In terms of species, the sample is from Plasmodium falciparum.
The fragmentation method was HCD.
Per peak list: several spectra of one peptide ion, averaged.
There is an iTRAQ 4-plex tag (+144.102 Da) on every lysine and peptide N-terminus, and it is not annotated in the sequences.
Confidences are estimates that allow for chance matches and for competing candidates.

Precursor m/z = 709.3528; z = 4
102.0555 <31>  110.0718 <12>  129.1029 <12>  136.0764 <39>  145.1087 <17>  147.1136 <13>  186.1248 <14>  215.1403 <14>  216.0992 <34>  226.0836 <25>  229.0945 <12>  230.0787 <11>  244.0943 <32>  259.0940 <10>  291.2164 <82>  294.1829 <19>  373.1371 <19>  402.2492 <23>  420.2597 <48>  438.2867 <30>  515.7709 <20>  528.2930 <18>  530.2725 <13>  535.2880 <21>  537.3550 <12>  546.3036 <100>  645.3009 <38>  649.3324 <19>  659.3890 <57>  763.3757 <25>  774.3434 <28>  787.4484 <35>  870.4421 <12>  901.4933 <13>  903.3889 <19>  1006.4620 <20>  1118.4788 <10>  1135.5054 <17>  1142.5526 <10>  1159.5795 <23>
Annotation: [(291.2164, "y1 +K"), (420.2597, "y2 +E"), (535.2880, "y3 +D"), (649.3324, "y4 +N"), (763.3757, "y5 +N"), (1006.4620, "y7 +NE"), (1135.5054, "y8 +E"), (546.3036, "b4"), (659.3890, "b5 +I"), (787.4484, "b6 +Q"), (901.4933, "b7 +N"), (1159.5795, "b9 +EE"), (402.2492, "y2-18"), (1118.4788, "y8-17"), (528.2930, "b4-18"), (1142.5526, "b9-17"), (215.1403, "internal IT"), (216.0992, "internal TN"), (226.0836, "internal NE-18"), (229.0945, "internal NN"), (230.0787, "internal ND"), (244.0943, "internal NE"), (259.0940, "internal EE"), (373.1371, "internal NEE"), (102.0555, "imm. E"), (145.1087, "whole tag")]
Candidates: {"LSSNIQNEEIITNVENENNDEK": "99%"}
Calculated monoisotopic mass: 2833.3821 Da; Residues the ladder does not order: L1-N4, I10-V14, N16-E17